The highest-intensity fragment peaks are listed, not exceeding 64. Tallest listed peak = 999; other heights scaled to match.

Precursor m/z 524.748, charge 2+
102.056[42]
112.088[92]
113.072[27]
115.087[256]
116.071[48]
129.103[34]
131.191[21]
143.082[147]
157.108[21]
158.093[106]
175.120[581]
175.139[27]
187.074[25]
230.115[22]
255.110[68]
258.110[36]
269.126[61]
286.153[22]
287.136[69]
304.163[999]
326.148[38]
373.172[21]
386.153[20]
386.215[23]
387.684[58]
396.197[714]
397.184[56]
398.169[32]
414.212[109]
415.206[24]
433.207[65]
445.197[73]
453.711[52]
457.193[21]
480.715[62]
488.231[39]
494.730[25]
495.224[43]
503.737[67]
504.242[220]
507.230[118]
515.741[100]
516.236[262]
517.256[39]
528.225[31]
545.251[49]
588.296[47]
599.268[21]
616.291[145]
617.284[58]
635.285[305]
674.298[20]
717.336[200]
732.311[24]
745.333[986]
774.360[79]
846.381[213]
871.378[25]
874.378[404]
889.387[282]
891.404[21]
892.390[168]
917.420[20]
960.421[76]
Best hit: AADRMAEER
Chance of being right: 0.99
Lower-ranked matches: none close
Calculated mass: 1047.4767 Da
Share of listed intensity explained: 88%
Cleavages seen: 7 of 8
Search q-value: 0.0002
From protein: Leucine dehydrogenase (DEACI_2530, A0A8S0WGR4)
Precursor neutral mass: 1047.481 Da
Residues the ladder does not order: none
Peaks accounted for: y2+ = 304.163, b7+ = 745.333, y6++ = 396.197, y1+ = 175.120, b8+ = 874.378, y5+ = 635.285, y7-NH3+ = 889.387, prec-NH3++ = 516.236, a2+ = 115.087, y4+ = 504.242, a8+ = 846.381, a7+ = 717.336, b2+ = 143.082, b6+ = 616.291, b4+ = 414.212, y1-NH3+ = 158.093, prec-H2O++ = 515.741, imm(R-NH3) = 112.088, y6-NH3+ = 774.360, y8-NH3+ = 960.421, y7-NH3++ = 445.197, y2-NH3+ = 287.136, y3+ = 433.207, y8-NH3++ = 480.715, y6-NH3++ = 387.684, b4-NH3+ = 397.184, y7++ = 453.711, b5+ = 545.251, a6+ = 588.296, imm(E) = 102.056, int(RMAE) = 488.231, a5+ = 517.256, b3+ = 258.110, b5-NH3+ = 528.225, int(AD) = 187.074, a4+ = 386.215, y2-H2O+ = 286.153, a3+ = 230.115, y1-H2O+ = 157.108, b6-NH3+ = 599.268, b7++ = 373.172

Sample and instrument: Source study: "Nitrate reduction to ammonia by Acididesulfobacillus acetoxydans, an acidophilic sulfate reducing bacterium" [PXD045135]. Organism(s): Acididesulfobacillus acetoxydans. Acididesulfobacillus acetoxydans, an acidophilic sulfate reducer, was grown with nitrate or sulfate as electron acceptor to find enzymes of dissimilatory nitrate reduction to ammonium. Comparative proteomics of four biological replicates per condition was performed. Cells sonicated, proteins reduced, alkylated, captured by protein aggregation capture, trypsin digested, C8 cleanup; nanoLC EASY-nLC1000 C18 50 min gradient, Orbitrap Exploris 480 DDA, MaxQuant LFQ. Conditions of this sample: strain: DSM 29876; material: cells; medium: anoxic basal medium with glycerol and yeast extract; time: mid-exponential phase; treatment: sulfate as electron acceptor (20 mM sulfate). The proteins underwent trypsin digestion. For these measurements the instrument was Orbitrap Exploris 480 and fragmentation was done by HCD.